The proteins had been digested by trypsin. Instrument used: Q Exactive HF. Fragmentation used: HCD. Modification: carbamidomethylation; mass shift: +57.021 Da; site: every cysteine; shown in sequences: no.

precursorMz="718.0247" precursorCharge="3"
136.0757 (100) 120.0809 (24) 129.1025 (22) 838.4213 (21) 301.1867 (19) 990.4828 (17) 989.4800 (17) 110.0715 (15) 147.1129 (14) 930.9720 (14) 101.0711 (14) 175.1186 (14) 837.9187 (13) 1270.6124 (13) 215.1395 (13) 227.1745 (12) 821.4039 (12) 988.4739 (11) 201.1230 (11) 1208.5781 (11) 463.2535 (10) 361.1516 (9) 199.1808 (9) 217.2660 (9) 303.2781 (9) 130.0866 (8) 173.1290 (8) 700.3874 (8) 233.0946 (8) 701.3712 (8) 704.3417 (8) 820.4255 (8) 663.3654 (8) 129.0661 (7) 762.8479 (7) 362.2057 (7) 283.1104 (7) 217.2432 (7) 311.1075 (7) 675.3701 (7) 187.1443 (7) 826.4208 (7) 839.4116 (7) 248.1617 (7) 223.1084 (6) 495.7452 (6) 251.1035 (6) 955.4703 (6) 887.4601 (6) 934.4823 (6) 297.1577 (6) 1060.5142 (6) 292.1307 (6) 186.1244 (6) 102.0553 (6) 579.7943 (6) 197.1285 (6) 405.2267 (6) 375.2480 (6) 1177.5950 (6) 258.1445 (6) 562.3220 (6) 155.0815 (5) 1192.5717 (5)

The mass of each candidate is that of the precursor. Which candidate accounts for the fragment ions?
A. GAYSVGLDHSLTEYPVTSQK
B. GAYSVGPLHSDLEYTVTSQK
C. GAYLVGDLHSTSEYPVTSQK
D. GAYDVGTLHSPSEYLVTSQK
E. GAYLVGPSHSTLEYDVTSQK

B: GAYSVGPLHSDLEYTVTSQK. b and y ions matched to peaks: 9 for A, 14 for B, 7 for C, 7 for D and 9 for E.

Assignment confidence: secure, 99%
Annotation: 101.0711 = a2, 102.0553 = imm E, 110.0715 = imm H, 129.0661 = b2, 129.1025 = y1-H2O, 130.0866 = y1-NH3, 136.0757 = imm Y, 147.1129 = y1, 155.0815 = internal GP, 173.1290 = internal TV-CO, 201.1230 = internal TV, 223.1084 = internal YS-CO, 233.0946 = internal YS-H2O, 251.1035 = internal YS, 258.1445 = y2-NH3, 292.1307 = b3, 361.1516 = b4-H2O, 362.2057 = y3, 405.2267 = internal GPLH, 463.2535 = y4, 562.3220 = y5, 663.3654 = y6, 704.3417 = y12^2, 826.4208 = y7, 837.9187 = y15^2, 838.4213 = y15^2+i, 887.4601 = y16^2, 930.9720 = y17^2, 955.4703 = y8, 1270.6124 = y11